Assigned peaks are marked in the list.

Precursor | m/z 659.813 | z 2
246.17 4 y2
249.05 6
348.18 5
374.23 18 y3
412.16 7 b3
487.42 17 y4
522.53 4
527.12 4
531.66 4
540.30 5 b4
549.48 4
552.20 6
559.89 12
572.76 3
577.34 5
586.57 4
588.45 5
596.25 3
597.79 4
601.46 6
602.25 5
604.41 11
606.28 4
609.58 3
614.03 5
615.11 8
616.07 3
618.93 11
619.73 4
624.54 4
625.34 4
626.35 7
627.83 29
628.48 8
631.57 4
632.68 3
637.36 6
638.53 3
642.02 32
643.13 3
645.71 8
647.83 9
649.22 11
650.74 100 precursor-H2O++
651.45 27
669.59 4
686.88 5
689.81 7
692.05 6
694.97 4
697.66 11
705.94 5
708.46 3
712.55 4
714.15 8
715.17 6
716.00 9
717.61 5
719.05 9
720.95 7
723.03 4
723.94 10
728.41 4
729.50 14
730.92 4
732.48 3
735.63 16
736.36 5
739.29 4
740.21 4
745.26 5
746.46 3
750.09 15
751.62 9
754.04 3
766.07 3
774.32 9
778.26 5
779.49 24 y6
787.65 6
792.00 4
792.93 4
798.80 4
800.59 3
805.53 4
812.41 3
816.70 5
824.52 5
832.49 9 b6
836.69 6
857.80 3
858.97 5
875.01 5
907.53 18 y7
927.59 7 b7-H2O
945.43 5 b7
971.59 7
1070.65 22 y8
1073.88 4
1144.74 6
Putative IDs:
- M(ox)TYQEYLQAR (99%)
PTMs: oxidation on M1; Formula: C57H87N15O19S; Theoretical neutral mass: 1317.6023 Da; Intensity explained: 29%; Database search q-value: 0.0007; Measured neutral mass: 1317.611 Da; Order not fixed by the main ion series: M1-T2, E5-Y6, A9-R10

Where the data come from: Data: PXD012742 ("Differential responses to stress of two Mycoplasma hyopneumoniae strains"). The study's record names Mesomycoplasma hyopneumoniae J and Mesomycoplasma hyopneumoniae 7448. The sample: strain: 7448; treatment: control (no stress). The proteins were cleaved with trypsin. Spectra were recorded on LTQ Orbitrap Elite using CID fragmentation. Expect fragment mass errors of up to 0.5 m/z.